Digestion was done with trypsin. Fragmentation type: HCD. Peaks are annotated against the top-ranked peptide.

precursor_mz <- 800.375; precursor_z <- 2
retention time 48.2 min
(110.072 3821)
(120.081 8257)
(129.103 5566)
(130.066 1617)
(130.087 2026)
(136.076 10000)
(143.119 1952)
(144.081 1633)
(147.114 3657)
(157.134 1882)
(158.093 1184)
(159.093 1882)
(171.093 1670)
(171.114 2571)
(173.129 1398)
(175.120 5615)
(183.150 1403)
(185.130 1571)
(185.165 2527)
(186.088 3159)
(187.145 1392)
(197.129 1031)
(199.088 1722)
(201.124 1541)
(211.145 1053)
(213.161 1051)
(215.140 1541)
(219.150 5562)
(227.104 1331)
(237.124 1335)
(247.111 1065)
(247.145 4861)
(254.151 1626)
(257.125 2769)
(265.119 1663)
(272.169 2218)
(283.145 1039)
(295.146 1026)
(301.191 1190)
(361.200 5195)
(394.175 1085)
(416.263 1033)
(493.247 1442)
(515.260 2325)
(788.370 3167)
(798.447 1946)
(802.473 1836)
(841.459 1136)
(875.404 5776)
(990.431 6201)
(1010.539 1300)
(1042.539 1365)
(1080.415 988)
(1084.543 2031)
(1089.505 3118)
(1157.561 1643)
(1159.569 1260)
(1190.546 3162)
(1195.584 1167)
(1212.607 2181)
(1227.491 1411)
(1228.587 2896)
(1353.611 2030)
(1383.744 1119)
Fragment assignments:
  175.120 y(1) +R
  361.200 y(2) +W
  788.370 y(6)
  875.404 y(7) +S
  990.431 y(8) +D
  1089.505 y(9) +V
  1190.546 y(10) +T
  1353.611 y(11) +Y
  247.145 b(2) +VF
  158.093 y(1)-17
  493.247 b(4)-18
  219.150 a(2)
  173.129 internal TV-28
  201.124 internal TV
  237.124 internal YT-28
  247.111 internal YT-18
  265.119 internal YT
  120.081 imm. F
  136.076 imm. Y
  159.093 imm. W
Top candidate: VFYTVDSPTNDWR
How sure: 99%
Mods: none | Elemental formula: C73H102N18O23 | Intensity explained: 48% | Backbone bonds with an ion: 8 of 12 | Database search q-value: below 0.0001